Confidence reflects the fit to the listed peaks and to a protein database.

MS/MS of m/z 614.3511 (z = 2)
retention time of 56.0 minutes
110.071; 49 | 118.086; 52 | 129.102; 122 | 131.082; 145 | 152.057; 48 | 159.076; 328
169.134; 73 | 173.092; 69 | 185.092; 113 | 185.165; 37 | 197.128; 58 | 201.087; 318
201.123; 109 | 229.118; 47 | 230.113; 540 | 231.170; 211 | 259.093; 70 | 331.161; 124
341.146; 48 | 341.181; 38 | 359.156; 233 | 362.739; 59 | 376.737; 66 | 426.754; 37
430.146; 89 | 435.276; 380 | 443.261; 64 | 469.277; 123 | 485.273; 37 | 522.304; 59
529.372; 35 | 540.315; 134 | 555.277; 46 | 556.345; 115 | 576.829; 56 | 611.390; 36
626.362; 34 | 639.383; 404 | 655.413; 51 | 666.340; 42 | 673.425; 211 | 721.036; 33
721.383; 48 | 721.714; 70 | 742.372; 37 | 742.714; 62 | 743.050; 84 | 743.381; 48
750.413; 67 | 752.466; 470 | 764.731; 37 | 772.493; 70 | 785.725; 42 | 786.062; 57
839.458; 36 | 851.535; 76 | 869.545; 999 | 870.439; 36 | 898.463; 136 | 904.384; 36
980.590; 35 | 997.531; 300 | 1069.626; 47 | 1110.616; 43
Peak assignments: [(118.09, "y1"), (231.17, "y2"), (529.37, "y5"), (673.43, "y7"), (772.49, "y8"), (869.55, "y9"), (435.28, "y9 2+"), (1069.63, "y11"), (159.08, "b2"), (230.11, "b3"), (359.16, "b4"), (555.28, "b6"), (898.46, "b10"), (997.53, "b11"), (1110.62, "b12"), (655.41, "y7-H2O"), (851.54, "y9-H2O"), (341.15, "b4-H2O"), (131.08, "a2"), (331.16, "a4"), (169.13, "int PV-CO"), (173.09, "int AE-CO"), (197.13, "int PV"), (201.09, "int AE"), (341.18, "int PVGS"), (469.28, "int PVGSK"), (540.32, "int PVGSKA")]
Call: SAAEPVGSKAVLV
Conf.: 0.99
Runners-up: none in contention
Calculated mass: 1226.6871 Da
Bonds covered: 9 of 12
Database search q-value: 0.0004
Species: Homo sapiens
Order taken from the database: S1-A2, G7-S8, K9-A10

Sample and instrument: Sample organism: Homo sapiens. Sample conditions: extract: HLA-I bound peptides (immunoprecipitation). These are peptides measured without any protease digest. For these measurements the instrument was Orbitrap Fusion Lumos and fragmentation was done by HCD.